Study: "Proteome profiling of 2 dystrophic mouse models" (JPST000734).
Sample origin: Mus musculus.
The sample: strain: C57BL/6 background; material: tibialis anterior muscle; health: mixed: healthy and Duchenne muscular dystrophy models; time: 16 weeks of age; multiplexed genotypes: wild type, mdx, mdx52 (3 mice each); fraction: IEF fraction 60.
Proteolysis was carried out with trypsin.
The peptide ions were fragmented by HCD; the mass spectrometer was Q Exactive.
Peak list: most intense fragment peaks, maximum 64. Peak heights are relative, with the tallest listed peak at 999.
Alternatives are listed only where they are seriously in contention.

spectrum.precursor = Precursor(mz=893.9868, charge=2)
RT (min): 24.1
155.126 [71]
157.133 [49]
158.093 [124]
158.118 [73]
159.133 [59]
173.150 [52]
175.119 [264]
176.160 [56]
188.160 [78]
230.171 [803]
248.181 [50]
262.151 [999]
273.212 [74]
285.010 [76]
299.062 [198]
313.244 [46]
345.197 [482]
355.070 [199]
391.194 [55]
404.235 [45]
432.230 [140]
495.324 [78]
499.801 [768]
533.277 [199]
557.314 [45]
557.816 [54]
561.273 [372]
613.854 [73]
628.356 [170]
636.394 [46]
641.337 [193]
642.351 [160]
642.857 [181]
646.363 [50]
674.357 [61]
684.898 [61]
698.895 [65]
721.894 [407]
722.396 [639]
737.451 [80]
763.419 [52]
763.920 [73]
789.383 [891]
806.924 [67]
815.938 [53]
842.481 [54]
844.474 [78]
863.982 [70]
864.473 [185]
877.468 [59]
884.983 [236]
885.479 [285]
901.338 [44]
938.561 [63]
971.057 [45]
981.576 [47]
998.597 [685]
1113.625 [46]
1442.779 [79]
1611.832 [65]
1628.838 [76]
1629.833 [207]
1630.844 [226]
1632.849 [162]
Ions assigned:
175.119,y1+ +R
262.151,y2+ +S
391.194,y3+ +E
641.337,y5+ +HL
998.597,y6+ +K[TMT6plex]
499.801,y6++
1113.625,y7+ +D
557.314,y7++
613.854,y8++ +L
1442.779,y10+ +SE
721.894,y10++
345.197,b1+ +[TMT6plex]-D
432.230,b2+ +S
561.273,b3+ +E
674.357,b4+ +L
789.383,b5+ +D
642.351,b7++ +K[TMT6plex]H
698.895,b8++ +L
763.419,b9++ +E
158.093,y1-NH3+
981.576,y6-NH3+
404.235,a2+
533.277,a3+
646.363,a4+
884.983,p-H2O++
885.479,p-NH3++
495.324,internal K[TMT6plex]H
737.451,internal K[TMT6plex]HLE
230.171,tag ion
557.816,y7++ M+1
642.857,b7++ M+1
722.396,y10++ M+1
763.920,b9++ M+1
Candidate sequences:
1) [TMT6plex]-DSELDK[TMT6plex]HLESR (prob. 99%)
PTMs: a TMT 6/10/11-plex tag on the N-terminus and a TMT 6/10/11-plex tag on K6; Formula: C70[13C]8H129N19[15N]2O26; Matched intensity: 76%; Bonds covered: 10 of 10; Measured neutral mass: 1785.959 Da; Residues the ladder does not order: none